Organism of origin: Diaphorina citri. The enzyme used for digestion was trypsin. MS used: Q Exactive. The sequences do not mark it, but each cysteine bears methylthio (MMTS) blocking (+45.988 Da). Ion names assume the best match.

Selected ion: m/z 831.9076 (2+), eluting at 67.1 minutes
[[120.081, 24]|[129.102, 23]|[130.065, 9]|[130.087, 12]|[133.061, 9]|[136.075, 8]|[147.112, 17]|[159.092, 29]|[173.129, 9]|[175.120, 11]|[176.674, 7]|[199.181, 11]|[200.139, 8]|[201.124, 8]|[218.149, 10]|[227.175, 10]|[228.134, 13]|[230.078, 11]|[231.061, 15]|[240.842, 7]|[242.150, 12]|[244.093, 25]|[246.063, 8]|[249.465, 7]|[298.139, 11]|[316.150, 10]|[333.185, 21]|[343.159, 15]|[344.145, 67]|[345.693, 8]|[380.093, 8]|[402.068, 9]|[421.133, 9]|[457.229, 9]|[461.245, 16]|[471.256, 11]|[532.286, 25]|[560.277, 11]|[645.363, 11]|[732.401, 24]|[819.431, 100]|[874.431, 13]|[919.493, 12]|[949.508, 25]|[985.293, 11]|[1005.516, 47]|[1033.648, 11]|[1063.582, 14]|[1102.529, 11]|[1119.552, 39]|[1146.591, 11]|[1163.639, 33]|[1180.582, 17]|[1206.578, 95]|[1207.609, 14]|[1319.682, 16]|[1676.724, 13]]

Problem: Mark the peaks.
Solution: Imm-W (159.092), int. LS-CO (173.129), y1 (175.120), int. LL-CO (199.181), int. LS (201.124), int. LL (227.175), b2 (231.061), a3 (316.150), y3 (333.185), b3 (344.145), b4 (457.229), y4 (461.245), y5 (532.286), y10 2+ (560.277), y6 (645.363), y7 (732.401), y8 (819.431), y9 (1005.516), y10-NH3 (1102.529), y10 (1119.552), y11 (1206.578), y12 (1319.682)

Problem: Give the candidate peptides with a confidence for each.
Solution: DDLLSNWSSLAQSAR
Confidence in the match: 0.99
Also possible: -

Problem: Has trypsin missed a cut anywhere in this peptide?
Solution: No missed cleavages.

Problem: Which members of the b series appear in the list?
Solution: b2, b3 and b4.